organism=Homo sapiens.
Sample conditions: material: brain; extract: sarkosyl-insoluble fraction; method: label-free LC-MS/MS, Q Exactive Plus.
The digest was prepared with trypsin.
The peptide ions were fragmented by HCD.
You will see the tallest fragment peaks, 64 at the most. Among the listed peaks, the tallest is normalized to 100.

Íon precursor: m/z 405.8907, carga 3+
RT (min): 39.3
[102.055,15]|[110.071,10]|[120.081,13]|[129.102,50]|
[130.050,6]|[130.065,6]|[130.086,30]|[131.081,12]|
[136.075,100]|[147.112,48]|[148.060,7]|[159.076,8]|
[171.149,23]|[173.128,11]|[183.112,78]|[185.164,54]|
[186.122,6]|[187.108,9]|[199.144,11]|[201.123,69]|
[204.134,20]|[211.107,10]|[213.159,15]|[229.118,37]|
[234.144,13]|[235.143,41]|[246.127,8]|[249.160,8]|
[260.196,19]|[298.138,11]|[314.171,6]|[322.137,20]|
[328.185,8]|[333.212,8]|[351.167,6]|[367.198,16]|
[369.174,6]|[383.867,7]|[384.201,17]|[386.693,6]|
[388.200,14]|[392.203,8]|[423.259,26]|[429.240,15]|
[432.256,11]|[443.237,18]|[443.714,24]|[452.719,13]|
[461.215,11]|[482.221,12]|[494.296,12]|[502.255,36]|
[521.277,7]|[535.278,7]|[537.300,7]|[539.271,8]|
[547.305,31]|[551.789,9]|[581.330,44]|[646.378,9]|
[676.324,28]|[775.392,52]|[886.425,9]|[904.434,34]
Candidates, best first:
- IVVEVEDREK (confidence 0.99)
Modified residues: none
Formula: C52H90N14O19
Calculated monoisotopic mass: 1214.6507 Da
Mass error: -0.3 ppm
Share of listed intensity explained: 38%
Taxon: Homo sapiens
Precursor neutral mass: 1214.650 Da
Residues the ladder does not order: E6-D7, R8-E9
Explained peaks:
147.112 → y1
432.256 → y3
676.324 → y5
775.392 → y6
388.200 → y6²⁺
904.434 → y7
452.719 → y7²⁺
502.255 → y8²⁺
551.789 → y9²⁺
213.159 → b2
535.278 → b9²⁺
129.102 → y1-H2O
130.086 → y1-NH3
886.425 → y7-H2O
443.714 → y7-H2O²⁺
423.259 → b4-H2O
185.164 → a2
328.185 → VVE internal
102.055 → E immonium